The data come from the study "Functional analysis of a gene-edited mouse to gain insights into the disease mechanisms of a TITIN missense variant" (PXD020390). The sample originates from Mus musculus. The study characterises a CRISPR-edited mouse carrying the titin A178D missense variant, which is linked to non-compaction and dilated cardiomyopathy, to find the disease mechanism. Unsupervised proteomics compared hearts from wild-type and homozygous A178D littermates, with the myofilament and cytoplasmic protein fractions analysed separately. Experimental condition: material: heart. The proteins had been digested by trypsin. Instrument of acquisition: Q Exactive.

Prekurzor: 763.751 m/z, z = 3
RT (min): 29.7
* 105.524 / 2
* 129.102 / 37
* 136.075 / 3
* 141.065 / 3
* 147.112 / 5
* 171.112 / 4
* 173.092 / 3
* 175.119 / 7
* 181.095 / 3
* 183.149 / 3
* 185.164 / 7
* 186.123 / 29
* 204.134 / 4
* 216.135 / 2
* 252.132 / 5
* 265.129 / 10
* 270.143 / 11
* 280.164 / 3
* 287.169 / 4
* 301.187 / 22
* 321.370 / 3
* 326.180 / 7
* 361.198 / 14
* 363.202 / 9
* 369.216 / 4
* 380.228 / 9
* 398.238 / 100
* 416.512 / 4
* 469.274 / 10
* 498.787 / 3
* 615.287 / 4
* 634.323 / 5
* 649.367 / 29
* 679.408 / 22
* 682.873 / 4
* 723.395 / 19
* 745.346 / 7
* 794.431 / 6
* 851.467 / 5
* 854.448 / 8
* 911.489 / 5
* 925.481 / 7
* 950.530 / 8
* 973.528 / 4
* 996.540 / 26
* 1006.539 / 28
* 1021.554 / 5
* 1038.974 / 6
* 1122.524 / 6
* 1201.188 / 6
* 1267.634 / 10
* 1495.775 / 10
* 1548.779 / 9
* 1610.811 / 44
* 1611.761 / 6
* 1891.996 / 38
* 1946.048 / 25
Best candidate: GTGKPSRPSKPTVAMDPIAPPGK
Reliability: 99%
Molecular formula: C100H169N29O30S
Explained intensity: 63%
Bonds covered: 11 of 22
Source protein: Titin (Ttn, A2ASS6)
Position in protein: 31802-31824
Precursor neutral mass: 2288.231 Da
What each peak is:
- 147.112: y1+
- 204.134: y2+
- 301.187: y3+
- 398.238: y4+
- 469.274: y5+
- 679.408: y7+
- 794.431: y8+
- 925.481: y9+
- 1946.048: y19+
- 973.528: y19++
- 996.540: b10+
- 498.787: b10++
- 682.873: b14++
- 1610.811: b16+
- 854.448: b17++
- 1891.996: b19+
- 129.102: y1-H2O+
- 186.123: y2-H2O+
- 380.228: y4-H2O+
- 141.065: b2-H2O+
- 326.180: b4-H2O+
- 171.112: internal-VA
- 216.135: internal-SK
- 252.132: internal-PPG
- 287.169: internal-TGK